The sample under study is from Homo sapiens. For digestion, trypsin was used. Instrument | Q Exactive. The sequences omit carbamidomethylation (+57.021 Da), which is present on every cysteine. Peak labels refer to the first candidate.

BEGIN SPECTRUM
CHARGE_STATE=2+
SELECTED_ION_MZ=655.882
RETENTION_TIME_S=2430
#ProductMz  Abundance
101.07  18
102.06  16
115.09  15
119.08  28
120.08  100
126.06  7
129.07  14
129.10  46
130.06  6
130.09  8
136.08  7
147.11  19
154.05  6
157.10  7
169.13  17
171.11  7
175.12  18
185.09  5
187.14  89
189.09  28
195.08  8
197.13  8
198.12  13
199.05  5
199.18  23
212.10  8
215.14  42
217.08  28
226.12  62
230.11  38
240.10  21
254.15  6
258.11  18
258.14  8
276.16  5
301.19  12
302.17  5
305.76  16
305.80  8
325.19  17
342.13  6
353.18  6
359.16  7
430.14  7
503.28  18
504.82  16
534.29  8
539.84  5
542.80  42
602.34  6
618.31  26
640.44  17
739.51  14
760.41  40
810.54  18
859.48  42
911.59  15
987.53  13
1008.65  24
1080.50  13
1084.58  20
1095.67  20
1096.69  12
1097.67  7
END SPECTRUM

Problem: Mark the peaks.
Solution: 175.12 = y1 +R, 602.34 = y5, 760.41 = y7 +SA, 859.48 = y8 +V, 987.53 = y9 +Q, 1084.58 = y10 +P, 542.80 = y10++, 534.29 = y10-NH3++, 199.18 = a2, 101.07 = imm(Q)

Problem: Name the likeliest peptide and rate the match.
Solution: LLPQVSAWAGLR (high, 99%)